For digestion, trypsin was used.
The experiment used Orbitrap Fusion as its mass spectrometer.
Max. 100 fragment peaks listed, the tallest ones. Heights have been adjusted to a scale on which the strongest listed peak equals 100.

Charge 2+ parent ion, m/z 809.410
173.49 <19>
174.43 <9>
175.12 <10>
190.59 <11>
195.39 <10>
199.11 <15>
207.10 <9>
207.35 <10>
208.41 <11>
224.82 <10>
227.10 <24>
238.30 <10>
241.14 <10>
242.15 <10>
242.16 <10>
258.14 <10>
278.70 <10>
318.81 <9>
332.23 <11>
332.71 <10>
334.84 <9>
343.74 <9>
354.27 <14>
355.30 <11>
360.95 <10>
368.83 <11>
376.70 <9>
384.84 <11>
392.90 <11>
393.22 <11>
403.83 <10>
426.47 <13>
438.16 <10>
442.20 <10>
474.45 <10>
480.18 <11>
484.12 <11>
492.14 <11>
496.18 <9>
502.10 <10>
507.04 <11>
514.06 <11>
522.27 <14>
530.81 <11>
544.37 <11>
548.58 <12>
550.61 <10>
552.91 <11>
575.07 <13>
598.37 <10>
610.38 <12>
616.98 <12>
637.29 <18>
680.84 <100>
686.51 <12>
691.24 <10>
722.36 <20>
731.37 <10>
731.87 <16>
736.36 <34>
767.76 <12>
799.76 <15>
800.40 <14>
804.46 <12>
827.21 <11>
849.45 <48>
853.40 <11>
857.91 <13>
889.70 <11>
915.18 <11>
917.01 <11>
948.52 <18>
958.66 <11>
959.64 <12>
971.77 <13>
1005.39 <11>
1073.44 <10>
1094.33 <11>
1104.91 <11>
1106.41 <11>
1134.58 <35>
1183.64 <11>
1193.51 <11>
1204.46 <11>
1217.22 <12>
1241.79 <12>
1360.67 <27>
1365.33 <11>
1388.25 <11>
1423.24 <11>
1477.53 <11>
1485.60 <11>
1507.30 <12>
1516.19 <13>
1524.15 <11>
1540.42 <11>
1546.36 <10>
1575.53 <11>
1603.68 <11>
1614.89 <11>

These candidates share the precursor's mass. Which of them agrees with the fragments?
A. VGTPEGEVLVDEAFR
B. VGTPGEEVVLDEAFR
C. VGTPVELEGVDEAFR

A

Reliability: 99%
Peak labels: 175.12 is y1+; 258.14 is b3+; 393.22 is y3+; 522.27 is y4+; 637.29 is y5+; 680.84 is y12++; 722.36 is y13-H2O++; 731.37 is y13++; 731.87 is y13++ 13C; 736.36 is y6+; 800.40 is precursor-H2O++; 849.45 is y7+; 948.52 is y8+; 1134.58 is y10+; 1360.67 is y12+